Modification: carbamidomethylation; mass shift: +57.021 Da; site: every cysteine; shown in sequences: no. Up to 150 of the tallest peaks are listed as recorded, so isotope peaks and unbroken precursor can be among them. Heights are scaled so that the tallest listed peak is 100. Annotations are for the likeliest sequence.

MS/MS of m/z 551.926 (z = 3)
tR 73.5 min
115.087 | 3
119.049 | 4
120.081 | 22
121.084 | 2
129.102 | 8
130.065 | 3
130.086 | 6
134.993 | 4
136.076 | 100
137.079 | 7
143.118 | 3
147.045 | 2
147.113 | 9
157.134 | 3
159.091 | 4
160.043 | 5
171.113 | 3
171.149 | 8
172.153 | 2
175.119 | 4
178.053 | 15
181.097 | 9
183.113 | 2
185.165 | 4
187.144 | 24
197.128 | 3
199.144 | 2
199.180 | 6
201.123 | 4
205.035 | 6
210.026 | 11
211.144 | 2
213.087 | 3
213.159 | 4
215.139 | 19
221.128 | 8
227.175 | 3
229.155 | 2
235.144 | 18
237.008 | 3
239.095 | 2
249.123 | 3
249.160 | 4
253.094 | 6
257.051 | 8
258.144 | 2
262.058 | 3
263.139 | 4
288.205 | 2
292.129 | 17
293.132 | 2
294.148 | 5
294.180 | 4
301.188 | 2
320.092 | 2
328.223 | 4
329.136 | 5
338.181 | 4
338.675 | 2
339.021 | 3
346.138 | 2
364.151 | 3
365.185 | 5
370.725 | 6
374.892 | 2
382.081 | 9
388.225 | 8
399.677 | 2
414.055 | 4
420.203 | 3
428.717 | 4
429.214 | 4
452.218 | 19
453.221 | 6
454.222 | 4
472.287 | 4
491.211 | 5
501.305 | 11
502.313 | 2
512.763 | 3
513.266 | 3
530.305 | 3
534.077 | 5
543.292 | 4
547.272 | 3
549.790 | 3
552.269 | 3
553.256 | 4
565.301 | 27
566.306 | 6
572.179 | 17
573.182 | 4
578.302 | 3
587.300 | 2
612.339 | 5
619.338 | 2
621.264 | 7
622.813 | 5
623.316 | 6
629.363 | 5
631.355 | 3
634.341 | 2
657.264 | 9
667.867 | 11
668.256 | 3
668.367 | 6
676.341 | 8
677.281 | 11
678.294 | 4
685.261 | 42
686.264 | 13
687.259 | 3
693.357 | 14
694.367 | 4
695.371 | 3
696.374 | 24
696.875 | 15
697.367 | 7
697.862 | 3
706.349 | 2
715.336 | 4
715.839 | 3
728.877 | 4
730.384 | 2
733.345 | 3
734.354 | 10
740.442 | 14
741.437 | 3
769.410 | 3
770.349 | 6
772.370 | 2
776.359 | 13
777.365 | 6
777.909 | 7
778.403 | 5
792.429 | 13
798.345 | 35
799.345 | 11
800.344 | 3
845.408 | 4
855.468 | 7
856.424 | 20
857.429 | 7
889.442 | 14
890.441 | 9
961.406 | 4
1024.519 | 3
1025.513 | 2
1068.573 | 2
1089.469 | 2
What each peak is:
147.113: y1 +K
294.148: y2 +M(ox)
365.185: y3 +A
452.218: y4 +S
565.301: y5 +L
693.357: y6 +Q
856.424: y7 +Y
428.717: y7(2+)
253.094: b2 +DH
572.179: b5 +M(ox)GD
685.261: b6 +L
798.345: b7 +I
399.677: b7(2+)
961.406: b8 +Y
1089.469: b9 +Q
129.102: y1-H2O
130.086: y1-NH3
301.188: y3-CH4SO
501.305: y5-CH4SO
629.363: y6-CH4SO
338.181: y6-H2O(2+)
792.429: y7-CH4SO
420.203: y7-NH3(2+)
621.264: b6-CH4SO
657.264: a6
770.349: a7
320.092: int. M(ox)GD
136.076: immonium Y
137.079: immonium Y 13C
429.214: y7(2+) 13C
453.221: y4 13C
454.222: y4 13C2
502.313: y5-CH4SO 13C
566.306: y5 13C
573.182: b5 13C
686.264: b6 13C
694.367: y6 13C
695.371: y6 13C2
799.345: b7 13C
800.344: b7 13C2
857.429: y7 13C
Best hit: DHM(ox)GDLIYQLSAM(ox)K, 0.99
Modified residues: oxidation on M3 and oxidation on M13
Calculated monoisotopic mass: 1652.7538 Da
Intensity explained: 43%
Source protein: H(+)-transporting two-sector ATPase (WBGene00113083, A0A2A6B2L3)
Residues: 568-581
Protein's organism: Pristionchus pacificus
Precursor neutral mass: 1652.756 Da
Order not shown by the fragments: D1-H2, M3-D5

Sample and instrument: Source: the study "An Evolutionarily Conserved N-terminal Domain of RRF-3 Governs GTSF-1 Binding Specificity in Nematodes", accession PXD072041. Organisms in this study: Caenorhabditis briggsae and Pristionchus pacificus. Experimental condition: material: whole animals (gravid adults); genotype: wild type; treatment: IgG control (rabbit IgG); time: adult; extract: immunoprecipitation. Proteins were cut into peptides with trypsin. These are HCD spectra acquired on Q Exactive Plus.